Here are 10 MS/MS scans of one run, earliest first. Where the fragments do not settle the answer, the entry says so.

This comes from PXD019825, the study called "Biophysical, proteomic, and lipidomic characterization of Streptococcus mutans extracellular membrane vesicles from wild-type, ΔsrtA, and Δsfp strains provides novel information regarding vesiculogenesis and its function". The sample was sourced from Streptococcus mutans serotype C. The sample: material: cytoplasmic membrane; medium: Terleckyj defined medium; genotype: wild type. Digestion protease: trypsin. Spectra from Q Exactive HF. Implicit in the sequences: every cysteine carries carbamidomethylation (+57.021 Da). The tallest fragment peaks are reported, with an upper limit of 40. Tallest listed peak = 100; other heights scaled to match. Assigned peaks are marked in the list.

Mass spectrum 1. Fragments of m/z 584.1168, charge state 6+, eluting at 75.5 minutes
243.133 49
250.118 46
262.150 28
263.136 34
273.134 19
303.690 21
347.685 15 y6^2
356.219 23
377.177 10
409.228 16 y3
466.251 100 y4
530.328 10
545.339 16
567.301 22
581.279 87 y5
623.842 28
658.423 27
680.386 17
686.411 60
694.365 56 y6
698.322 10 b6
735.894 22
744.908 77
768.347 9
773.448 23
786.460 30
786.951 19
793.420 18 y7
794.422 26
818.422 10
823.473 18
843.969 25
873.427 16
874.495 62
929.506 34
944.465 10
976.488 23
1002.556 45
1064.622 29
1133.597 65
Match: ALHDNFSIKEGLM(ox)TTIHAYTGDQM(ox)VLDGPHR
Probability correct: 60%
Could also be: something unlisted, 40%

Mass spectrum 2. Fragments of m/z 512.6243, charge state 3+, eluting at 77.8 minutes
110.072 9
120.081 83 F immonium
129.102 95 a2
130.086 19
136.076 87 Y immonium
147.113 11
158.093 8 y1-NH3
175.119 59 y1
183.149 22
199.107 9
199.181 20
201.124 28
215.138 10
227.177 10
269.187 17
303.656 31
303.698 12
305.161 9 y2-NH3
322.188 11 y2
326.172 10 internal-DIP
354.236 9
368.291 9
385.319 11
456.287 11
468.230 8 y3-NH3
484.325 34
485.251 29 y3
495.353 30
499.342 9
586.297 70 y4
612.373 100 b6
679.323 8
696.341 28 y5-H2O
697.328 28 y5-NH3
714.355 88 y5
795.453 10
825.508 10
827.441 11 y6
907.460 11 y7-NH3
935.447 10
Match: GVKVDIPLQTYFR
Probability correct: 99%
Could also be: nothing close
Error: +0.2 ppm
Protein match: Fe-S cluster assembly protein SufB (sufB, A0AAX1K1K6)

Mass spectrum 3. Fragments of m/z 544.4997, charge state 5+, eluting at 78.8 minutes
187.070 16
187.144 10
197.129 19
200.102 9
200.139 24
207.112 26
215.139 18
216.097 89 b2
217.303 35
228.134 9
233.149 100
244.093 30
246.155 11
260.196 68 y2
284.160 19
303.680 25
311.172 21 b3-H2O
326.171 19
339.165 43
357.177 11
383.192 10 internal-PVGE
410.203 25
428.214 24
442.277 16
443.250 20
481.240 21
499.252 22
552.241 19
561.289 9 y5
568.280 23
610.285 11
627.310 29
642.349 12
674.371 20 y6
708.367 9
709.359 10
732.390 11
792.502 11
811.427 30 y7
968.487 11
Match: TNIPVGELKEKEQSQLIHLADDLK
Probability correct: 60%
Could also be: something unlisted, 40%

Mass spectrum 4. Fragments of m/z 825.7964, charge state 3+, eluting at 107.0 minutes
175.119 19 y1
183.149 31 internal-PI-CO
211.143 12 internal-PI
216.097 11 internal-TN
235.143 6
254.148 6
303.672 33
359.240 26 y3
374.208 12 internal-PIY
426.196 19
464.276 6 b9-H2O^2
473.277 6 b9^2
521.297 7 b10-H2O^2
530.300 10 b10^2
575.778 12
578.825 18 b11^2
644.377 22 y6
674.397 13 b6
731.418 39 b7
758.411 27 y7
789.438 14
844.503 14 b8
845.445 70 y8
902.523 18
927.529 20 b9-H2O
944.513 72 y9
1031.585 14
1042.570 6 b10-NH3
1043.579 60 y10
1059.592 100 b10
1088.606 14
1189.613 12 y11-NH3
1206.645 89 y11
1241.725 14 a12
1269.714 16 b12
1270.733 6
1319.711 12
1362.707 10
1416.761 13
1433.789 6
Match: RLIAGYGITNPIYVVSNGIDLAR
Probability correct: 99%
Could also be: nothing close
Error: +1.1 ppm
Protein match: Glycosyltransferase (IGS65_000790, A0AAX1K2N6)

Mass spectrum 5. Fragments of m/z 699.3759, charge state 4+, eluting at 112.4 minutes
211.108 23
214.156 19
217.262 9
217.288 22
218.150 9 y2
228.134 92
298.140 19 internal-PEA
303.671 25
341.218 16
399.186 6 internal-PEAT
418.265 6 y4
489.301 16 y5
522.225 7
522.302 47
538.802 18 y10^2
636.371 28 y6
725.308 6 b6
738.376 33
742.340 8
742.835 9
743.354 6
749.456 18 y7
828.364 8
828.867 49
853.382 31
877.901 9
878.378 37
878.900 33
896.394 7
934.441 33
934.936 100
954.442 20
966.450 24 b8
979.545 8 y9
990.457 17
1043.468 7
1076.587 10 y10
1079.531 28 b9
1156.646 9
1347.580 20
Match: DTLHEEQLIKIPEATPTELFASLAK
Probability correct: 90%
Could also be: nothing close
Error: -2.0 ppm
Protein match: Alpha-1,4 glucan phosphorylase (IGS65_001035, A0AAX1K3M9)

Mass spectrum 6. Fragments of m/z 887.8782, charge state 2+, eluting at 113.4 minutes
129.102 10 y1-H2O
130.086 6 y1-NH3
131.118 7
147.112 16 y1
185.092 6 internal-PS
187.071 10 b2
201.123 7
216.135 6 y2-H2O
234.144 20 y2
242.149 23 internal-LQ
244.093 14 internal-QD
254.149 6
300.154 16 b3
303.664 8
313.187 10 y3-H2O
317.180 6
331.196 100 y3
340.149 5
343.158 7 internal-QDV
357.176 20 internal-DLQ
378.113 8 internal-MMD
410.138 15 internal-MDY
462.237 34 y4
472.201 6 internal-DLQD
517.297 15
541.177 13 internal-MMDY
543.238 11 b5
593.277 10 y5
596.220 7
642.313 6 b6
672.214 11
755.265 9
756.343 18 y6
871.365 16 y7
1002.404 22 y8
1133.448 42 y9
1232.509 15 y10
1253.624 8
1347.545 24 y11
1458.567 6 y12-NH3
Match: ADLQDVMMDYMMPSK
Probability correct: 99%
Could also be: nothing close
Error: -1.5 ppm
Protein match: D-alanine--D-alanyl carrier protein ligase (dltA, Q53526)

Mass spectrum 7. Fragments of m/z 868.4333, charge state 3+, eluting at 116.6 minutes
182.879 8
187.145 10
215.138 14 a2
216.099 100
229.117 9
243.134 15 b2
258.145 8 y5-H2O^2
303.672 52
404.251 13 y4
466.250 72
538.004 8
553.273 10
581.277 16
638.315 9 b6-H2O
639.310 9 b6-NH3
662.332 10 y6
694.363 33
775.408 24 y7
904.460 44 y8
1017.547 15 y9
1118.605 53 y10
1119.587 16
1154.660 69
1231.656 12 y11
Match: ELVENAIDADSSQITIEIEESGLK
Probability correct: 90%
Could also be: nothing close
Error: -3.1 ppm
Protein match: DNA mismatch repair protein MutL (mutL, Q8DRX0)

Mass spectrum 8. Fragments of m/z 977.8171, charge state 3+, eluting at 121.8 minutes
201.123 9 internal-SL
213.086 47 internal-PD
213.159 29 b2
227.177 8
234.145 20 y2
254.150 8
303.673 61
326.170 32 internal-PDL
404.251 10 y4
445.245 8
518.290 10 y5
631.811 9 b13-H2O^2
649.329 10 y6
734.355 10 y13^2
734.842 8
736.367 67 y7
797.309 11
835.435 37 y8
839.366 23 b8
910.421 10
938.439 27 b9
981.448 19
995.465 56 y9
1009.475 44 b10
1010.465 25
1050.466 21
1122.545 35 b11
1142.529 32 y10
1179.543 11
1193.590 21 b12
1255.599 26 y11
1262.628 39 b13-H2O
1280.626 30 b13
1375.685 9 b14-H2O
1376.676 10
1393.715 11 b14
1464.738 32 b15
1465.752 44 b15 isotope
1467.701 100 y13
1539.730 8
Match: LVMDGGEHVAIASLAPDLFCVSMNGLSK
Probability correct: 99%
Could also be: nothing close
Error: -1.6 ppm
Protein match: alanine transaminase (IGS65_009315, A0AAX1K5F5)

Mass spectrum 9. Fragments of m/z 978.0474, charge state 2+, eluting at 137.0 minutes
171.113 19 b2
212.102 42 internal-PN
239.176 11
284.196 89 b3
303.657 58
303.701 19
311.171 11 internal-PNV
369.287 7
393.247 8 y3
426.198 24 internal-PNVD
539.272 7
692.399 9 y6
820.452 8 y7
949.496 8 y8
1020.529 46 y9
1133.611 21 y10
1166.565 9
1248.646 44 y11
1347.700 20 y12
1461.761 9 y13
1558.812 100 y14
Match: LGLLPNVDIAEQALDFVK
Probability correct: 99%
Could also be: nothing close
Error: +1.4 ppm
Protein match: pyridoxal kinase (IGS65_008065, A0AAX1K207)

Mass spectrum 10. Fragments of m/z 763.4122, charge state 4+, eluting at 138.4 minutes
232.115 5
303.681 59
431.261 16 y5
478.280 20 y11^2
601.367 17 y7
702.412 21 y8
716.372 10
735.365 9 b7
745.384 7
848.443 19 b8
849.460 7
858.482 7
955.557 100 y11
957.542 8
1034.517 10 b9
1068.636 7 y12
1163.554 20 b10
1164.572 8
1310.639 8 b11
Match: KVGADTYIWEFVSGSSAALLPGVTGIGGLGK
Probability correct: 90%
Could also be: nothing close
Error: +2.4 ppm
Protein match: Lipoprotein (IGS65_005410, A0AAX1K101)